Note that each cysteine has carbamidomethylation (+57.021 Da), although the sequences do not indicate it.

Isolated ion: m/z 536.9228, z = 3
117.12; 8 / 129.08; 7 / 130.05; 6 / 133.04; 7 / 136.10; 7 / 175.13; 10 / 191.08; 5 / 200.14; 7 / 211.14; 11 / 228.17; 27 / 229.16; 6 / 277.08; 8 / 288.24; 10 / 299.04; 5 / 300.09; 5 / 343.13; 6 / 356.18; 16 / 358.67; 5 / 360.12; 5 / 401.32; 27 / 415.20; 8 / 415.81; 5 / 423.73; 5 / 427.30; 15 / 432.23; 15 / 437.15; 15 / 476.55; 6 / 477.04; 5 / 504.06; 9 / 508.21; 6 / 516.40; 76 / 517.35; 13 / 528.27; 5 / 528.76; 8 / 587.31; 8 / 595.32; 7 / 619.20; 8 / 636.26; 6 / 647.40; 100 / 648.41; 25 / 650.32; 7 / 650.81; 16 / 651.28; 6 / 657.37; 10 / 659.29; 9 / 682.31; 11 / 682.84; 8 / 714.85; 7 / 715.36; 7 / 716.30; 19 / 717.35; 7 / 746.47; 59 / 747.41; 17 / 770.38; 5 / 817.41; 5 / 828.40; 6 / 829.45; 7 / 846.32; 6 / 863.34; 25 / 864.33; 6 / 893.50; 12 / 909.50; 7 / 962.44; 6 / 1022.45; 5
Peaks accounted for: y(1) +R = 175.13; y(2) +L = 288.24; y(3) +I = 401.32; y(4) +D = 516.40; y(5) +M = 647.40; y(6) +V = 746.47; y(7) +M(ox) = 893.50; y(8) +E = 1022.45; b(2) +VQ = 228.17; b(3) +Q = 356.18; b(4) +A = 427.30; b(5) +C = 587.31; b(6) +E = 716.30; b(6)(2+) = 358.67; b(7) +M(ox) = 863.34; b(7)(2+) = 432.23; b(8) +V = 962.44; y(11)-H2O(2+) = 682.31; b(2)-NH3 = 211.14; b(7)-NH3 = 846.32; a(2) = 200.14; y(4) isotope = 517.35; y(5) isotope = 648.41; b(6) isotope = 717.35; y(6) isotope = 747.41; b(7) isotope = 864.33
Top candidate: VQQACEM(ox)VMDILR
Match confidence: confident
Molecular formula: C65H113N19O22S3
Cleavages seen: 11 of 12
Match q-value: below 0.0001
Protein: Far upstream element-binding protein 2 (KHSRP, Q92945)
Position in protein: 292-304
Organism: Homo sapiens
Measured neutral mass: 1607.747 Da

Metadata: Species: Homo sapiens. The protein sample was treated with trypsin for digestion. Run on Orbitrap Fusion Lumos, fragmented with HCD. Fragment tolerance: 0.5 m/z.